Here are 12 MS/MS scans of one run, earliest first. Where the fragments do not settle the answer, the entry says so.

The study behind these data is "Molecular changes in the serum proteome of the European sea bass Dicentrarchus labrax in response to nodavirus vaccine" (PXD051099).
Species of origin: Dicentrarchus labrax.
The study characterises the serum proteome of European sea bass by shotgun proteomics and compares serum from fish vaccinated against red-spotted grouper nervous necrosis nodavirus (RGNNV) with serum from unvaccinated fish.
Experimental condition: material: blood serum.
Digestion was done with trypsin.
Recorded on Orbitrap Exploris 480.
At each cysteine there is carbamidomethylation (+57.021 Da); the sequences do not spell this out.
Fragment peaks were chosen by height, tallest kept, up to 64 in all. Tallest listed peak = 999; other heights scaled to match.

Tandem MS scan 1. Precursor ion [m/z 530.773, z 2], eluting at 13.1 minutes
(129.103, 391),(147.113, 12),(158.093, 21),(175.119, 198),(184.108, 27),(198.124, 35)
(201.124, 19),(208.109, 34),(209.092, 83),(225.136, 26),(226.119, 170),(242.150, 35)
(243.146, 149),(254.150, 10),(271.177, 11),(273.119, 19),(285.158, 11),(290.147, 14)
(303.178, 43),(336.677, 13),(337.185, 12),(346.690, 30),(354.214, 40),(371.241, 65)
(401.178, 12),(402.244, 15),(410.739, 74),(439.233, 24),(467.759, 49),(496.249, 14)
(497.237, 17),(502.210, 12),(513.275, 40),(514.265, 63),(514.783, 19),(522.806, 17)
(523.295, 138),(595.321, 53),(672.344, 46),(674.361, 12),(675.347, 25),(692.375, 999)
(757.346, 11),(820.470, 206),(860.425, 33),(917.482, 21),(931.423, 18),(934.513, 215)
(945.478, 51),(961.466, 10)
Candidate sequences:
1) VTSTPTNGQR, 0.90
Elemental formula: C42H73N15O17
Assigned peaks: 175.119 is y1; 672.344 is y6; 303.178 is y2; 860.425 is y8; 158.093 is y1-NH3; 201.124 is b2; 336.677 is y6 2+; 961.466 is y9

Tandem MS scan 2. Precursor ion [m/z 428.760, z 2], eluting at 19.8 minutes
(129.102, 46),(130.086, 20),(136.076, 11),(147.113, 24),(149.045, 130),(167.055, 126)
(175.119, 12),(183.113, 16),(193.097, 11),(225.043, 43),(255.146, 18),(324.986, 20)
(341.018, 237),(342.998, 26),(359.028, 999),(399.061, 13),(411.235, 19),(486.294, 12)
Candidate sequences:
1) KIEPELK, 0.90
Elemental formula: C39H69N9O12
Assigned peaks: 129.102 is y1-H2O; 147.113 is y1; 130.086 is y1-NH3; 486.294 is y4

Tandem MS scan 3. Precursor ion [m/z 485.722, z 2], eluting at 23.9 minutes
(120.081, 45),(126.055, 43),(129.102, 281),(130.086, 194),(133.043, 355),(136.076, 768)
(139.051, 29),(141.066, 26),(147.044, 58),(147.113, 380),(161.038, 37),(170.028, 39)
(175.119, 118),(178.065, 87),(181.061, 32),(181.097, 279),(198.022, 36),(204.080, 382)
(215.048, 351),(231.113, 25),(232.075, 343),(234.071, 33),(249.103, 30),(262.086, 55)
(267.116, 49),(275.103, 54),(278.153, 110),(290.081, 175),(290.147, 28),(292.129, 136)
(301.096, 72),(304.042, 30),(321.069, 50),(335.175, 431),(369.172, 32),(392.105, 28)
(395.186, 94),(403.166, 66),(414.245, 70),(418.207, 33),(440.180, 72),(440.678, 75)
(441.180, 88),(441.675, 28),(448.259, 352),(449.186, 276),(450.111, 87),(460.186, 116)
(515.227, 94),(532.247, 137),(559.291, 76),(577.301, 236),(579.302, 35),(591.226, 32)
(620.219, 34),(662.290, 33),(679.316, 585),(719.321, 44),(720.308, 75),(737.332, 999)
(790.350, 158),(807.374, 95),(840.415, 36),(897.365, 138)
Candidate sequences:
1) YQFNQDR, 0.99
Elemental formula: C42H59N13O14
Assigned peaks: 136.076 is Y immonium; 679.316 is y5; 790.350 is y6-NH3; 532.247 is y4; 292.129 is b2; 175.119 is y1; 807.374 is y6; 395.186 is y6-H2O 2+; 275.103 is b2-NH3; 120.081 is F immonium; 418.207 is y3; 662.290 is y5-NH3; 290.147 is y2
Likely interfering peptide: ACCELGMK [z=2] - 147.113 is y1; 232.075 is b2; 278.153 is y2; 335.175 is y3; 392.105 is b3; 448.259 is y4; 577.301 is y5; 737.332 is y6; 897.365 is y7

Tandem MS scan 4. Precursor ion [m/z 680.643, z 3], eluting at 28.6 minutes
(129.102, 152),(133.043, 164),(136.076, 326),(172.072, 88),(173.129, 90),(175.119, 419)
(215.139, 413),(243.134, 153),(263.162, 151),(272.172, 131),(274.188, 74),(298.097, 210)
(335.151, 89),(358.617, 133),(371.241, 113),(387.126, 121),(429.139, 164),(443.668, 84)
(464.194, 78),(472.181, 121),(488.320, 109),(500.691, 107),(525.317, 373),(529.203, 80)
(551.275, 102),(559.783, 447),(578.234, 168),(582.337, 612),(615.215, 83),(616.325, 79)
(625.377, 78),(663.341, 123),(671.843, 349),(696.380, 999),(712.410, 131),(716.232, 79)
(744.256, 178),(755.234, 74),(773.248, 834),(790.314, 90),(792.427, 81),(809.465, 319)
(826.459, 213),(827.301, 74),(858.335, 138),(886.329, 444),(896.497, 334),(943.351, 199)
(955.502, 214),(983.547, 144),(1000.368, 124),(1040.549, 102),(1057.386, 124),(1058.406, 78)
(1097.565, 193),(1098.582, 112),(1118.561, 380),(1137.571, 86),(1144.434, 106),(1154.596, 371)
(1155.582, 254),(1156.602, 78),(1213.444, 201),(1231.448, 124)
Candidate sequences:
1) HGCCSGGGLGGGSSINGPGPVR, 0.99
Elemental formula: C80H130N30O29S2
Assigned peaks: 696.380 is y7; 773.248 is b8; 582.337 is y6; 886.329 is b9; 175.119 is y1; 525.317 is y5; 1154.596 is y13; 896.497 is y9; 809.465 is y8; 1213.444 is b14-H2O; 943.351 is b10; 1097.565 is y12; 133.043 is C(cam) immonium; 263.162 is y5 2+; 858.335 is a9; 358.617 is b7 2+; 1000.368 is b11; 1057.386 is b12; 1231.448 is b14; 387.126 is b8 2+; 472.181 is b10 2+; 371.241 is y3; 500.691 is b11 2+; 1144.434 is b13; 1040.549 is y11; 172.072 is NG internal; 1137.571 is y13-NH3; 443.668 is b9 2+; 529.203 is b12 2+; 716.232 is b7; 274.188 is y2; 755.234 is b8-H2O
Likely interfering peptide: CHMWETCDDQTNECR [z=3] - 298.097 is b2; 335.151 is y2; 429.139 is b3; 464.194 is y3; 578.234 is y4; 615.215 is b4; 744.256 is b5

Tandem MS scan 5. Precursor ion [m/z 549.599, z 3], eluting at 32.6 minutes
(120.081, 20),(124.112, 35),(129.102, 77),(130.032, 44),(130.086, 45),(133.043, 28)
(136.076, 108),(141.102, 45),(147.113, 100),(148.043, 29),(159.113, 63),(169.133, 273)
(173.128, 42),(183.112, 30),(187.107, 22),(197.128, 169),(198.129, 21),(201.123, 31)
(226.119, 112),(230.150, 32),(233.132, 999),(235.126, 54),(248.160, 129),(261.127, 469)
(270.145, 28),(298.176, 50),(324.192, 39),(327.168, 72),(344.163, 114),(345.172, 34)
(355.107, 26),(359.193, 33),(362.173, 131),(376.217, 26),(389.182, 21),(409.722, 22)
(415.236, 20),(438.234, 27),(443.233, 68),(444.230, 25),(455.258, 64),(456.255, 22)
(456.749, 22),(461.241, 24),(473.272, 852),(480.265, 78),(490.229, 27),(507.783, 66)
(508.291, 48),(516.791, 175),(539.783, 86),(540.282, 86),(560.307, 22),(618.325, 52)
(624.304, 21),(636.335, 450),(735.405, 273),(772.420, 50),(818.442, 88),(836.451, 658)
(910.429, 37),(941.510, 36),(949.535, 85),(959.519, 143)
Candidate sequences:
1) ETCIYAHPESIAQK, 0.60
Assigned peaks: 136.076 is Y immonium; 147.113 is y1; 129.102 is y1-H2O; 772.420 is y7; 130.086 is y1-NH3; 230.150 is y4 2+; 133.043 is C(cam) immonium
Likely interfering peptide: M(ox)LTVYPQTK [z=2] - 248.160 is y2; 261.127 is b2; 362.173 is b3; 376.217 is y3; 461.241 is b4; 473.272 is y4; 624.304 is b5; 636.335 is y5; 735.405 is y6; 836.451 is y7; 949.535 is y8

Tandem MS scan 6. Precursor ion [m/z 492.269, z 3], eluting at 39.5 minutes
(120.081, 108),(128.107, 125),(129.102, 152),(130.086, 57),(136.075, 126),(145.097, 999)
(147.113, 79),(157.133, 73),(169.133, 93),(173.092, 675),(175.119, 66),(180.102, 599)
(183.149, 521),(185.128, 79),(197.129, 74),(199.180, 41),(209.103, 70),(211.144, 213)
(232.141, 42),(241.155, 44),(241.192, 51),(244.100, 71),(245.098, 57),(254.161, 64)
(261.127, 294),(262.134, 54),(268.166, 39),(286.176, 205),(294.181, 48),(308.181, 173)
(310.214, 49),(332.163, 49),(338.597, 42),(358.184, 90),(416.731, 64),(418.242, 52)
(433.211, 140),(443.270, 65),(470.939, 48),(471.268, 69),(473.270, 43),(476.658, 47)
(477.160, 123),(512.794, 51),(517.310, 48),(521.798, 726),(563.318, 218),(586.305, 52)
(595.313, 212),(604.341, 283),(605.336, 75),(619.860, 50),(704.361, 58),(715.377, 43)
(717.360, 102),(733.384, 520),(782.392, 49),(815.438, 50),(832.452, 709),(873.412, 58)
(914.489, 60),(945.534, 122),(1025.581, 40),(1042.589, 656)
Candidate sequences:
1) TALM(ox)PIVESVRDK, 0.99
Elemental formula: C63H111N17O21S
Assigned peaks: 145.097 is a2; 521.798 is y9 2+; 832.452 is y7; 173.092 is b2; 1042.589 is y9; 183.149 is PI-CO internal; 733.384 is y6; 261.127 is LM(ox) internal; 604.341 is y5; 563.318 is y10-CH4SO 2+; 211.144 is PI internal; 595.313 is y10 2+; 286.176 is b3; 129.102 is y1-H2O; 433.211 is b4; 945.534 is y8; 185.128 is AL internal; 147.113 is y1; 157.133 is AL-CO internal; 416.731 is y7 2+; 245.098 is M(ox)P internal; 130.086 is y1-NH3; 418.242 is y3; 586.305 is y10-H2O 2+; 512.794 is y9-H2O 2+; 310.214 is PIV internal; 332.163 is ALM(ox) internal; 470.939 is prec-CH4SO 3+; 517.310 is y4; 473.270 is y8 2+; 715.377 is y6-H2O; 268.166 is b3-H2O

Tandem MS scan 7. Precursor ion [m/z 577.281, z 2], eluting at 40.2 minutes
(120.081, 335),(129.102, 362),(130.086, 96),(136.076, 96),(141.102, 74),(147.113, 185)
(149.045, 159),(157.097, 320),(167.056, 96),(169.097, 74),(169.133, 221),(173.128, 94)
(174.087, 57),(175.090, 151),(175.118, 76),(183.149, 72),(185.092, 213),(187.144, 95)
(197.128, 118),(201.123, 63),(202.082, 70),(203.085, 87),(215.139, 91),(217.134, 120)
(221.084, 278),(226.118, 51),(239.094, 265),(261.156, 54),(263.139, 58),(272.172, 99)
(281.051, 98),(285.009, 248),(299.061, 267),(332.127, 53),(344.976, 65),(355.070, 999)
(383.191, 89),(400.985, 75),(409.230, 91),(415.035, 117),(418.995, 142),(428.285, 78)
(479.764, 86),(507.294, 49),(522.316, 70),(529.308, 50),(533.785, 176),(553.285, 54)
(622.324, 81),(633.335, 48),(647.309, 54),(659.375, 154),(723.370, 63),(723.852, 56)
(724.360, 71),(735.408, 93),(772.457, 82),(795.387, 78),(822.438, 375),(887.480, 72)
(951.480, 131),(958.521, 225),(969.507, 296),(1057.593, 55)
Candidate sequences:
1) MAEVEGYINK, 0.90
Elemental formula: C50H80N12O17S
Assigned peaks: 822.438 is y7; 129.102 is y1-H2O; 147.113 is y1; 175.090 is a2; 951.480 is y8; 136.076 is Y immonium; 130.086 is y1-NH3; 203.085 is b2; 723.370 is y6; 261.156 is y2; 332.127 is b3

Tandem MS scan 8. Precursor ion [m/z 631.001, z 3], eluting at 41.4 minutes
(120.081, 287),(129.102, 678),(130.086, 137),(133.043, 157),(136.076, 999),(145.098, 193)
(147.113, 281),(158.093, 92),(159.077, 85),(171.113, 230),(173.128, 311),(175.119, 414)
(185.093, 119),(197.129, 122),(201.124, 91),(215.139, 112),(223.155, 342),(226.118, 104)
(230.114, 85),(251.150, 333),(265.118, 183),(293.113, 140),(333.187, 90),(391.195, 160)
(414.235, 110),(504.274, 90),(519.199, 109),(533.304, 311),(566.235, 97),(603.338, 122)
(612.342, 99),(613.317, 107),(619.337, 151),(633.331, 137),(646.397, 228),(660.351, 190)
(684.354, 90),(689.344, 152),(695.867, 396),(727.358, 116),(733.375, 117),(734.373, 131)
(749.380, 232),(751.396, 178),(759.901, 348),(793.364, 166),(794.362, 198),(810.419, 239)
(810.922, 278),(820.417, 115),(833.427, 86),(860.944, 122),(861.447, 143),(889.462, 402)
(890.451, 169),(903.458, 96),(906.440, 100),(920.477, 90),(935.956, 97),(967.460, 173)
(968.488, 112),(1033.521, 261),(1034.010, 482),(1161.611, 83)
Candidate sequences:
1) LGTTQATQLRSDLETTR, 0.99
Elemental formula: C77H135N25O30
Assigned peaks: 175.119 is y1; 889.462 is y16 2+; 695.867 is y12 2+; 759.901 is y13 2+; 810.922 is y14 2+ isotope; 810.419 is y14 2+; 749.380 is b14-NH3 2+; 171.113 is b2; 660.351 is y11 2+; 751.396 is y13-NH3 2+; 619.337 is y5; 861.447 is y15 2+ isotope; 734.373 is y6; 860.944 is y15 2+; 414.235 is ATQL internal; 158.093 is y1-NH3

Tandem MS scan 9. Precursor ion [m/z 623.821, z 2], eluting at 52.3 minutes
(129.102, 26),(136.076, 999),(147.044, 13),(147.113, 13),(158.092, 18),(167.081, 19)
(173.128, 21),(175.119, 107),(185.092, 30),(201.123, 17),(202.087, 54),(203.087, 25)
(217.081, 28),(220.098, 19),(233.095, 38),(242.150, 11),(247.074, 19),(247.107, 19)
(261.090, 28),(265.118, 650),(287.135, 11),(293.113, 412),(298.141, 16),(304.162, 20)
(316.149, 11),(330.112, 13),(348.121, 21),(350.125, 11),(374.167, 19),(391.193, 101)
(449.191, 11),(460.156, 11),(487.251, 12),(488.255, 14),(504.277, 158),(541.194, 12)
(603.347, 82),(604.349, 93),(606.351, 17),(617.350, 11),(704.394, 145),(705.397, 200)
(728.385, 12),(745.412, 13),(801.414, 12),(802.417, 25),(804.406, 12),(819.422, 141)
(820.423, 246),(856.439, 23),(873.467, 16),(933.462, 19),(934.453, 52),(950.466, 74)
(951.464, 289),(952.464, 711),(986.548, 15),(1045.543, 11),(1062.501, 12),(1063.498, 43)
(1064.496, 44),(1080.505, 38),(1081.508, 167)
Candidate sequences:
1) EMIQQIDLEK, 0.90
Elemental formula: C53H91N13O19S
Assigned peaks: 233.095 is a2; 261.090 is b2; 129.102 is y1-H2O; 856.439 is y7-NH3; 873.467 is y7; 986.548 is y8; 745.412 is y6; 147.113 is y1; 728.385 is y6-NH3; 617.350 is y5

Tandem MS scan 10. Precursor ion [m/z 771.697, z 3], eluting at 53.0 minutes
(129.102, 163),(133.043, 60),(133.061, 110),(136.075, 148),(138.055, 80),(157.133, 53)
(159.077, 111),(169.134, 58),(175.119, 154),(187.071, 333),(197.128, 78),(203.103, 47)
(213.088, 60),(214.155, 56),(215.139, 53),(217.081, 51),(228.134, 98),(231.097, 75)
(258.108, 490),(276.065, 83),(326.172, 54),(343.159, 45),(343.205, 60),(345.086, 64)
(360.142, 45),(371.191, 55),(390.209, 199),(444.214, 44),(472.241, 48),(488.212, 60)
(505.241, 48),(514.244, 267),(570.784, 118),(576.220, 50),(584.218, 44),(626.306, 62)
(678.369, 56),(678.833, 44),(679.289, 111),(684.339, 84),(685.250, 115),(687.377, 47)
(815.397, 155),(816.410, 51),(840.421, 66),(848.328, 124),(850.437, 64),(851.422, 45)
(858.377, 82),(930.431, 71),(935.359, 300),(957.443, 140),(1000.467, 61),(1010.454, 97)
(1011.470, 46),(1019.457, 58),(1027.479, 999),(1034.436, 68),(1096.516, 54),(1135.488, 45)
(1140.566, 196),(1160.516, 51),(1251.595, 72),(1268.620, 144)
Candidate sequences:
1) VAGYHSDAGVPVYM(ox)YEFVHR, 0.90
Elemental formula: C106H149N27O30S
Assigned peaks: 175.119 is y1; 136.075 is Y immonium; 957.443 is b10; 228.134 is b3; 858.377 is b9; 850.437 is y6; 1096.516 is y8-CH4SO; 1160.516 is y8; 678.833 is y10 2+

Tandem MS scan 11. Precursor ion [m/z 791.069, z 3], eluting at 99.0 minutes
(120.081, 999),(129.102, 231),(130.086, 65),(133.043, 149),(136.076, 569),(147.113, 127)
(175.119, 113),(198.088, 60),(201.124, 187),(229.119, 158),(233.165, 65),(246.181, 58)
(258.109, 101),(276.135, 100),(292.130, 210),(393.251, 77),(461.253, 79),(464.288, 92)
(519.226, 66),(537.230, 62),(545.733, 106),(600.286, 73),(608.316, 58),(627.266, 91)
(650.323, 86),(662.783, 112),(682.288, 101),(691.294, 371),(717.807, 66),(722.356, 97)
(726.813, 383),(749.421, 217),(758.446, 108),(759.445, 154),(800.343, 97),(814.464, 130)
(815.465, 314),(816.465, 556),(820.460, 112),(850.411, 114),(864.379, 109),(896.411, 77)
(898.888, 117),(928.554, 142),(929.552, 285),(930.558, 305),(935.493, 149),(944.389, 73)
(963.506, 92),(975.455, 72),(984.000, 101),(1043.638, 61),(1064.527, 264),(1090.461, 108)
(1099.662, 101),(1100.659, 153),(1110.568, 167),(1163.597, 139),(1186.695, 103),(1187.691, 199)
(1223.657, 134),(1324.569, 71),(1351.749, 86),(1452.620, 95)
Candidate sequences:
1) SGFIEEDELKLFLQNFSAGAR, 0.99
Elemental formula: C107H163N27O34
Assigned peaks: 120.081 is F immonium; 292.130 is b3; 1110.568 is y10; 1223.657 is y11; 850.411 is y8; 175.119 is y1; 984.000 is y17 2+; 722.356 is y7; 963.506 is y9; 1351.749 is y12; 461.253 is y5; 608.316 is y6

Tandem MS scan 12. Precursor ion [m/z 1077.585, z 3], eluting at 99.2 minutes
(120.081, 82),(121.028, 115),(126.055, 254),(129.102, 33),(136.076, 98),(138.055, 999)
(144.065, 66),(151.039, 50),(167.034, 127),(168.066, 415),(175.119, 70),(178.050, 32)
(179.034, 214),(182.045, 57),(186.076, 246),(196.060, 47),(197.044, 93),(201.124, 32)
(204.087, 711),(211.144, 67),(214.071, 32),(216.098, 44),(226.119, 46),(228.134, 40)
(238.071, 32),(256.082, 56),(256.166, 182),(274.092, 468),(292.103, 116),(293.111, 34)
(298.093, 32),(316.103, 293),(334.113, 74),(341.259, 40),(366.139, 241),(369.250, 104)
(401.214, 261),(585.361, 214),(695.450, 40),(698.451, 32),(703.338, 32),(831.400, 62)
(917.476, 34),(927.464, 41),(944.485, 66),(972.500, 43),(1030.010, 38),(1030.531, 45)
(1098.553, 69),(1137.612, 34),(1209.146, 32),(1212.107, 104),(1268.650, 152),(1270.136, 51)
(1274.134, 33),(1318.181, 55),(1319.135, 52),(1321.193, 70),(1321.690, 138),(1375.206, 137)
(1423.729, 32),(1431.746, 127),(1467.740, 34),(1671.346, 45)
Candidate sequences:
1) AALILNVINLHDELNTLRELISTTGDPER, 0.90
Elemental formula: C140H236N40O47
Assigned peaks: 401.214 is y3; 256.166 is b3; 1268.650 is y22 2+; 1375.206 is y24 2+; 1431.746 is y25 2+; 1212.107 is y21 2+; 369.250 is b4; 175.119 is y1; 1098.553 is y19 2+; 1318.181 is y23 2+; 972.500 is y17 2+; 695.450 is b7; 1030.010 is y18 2+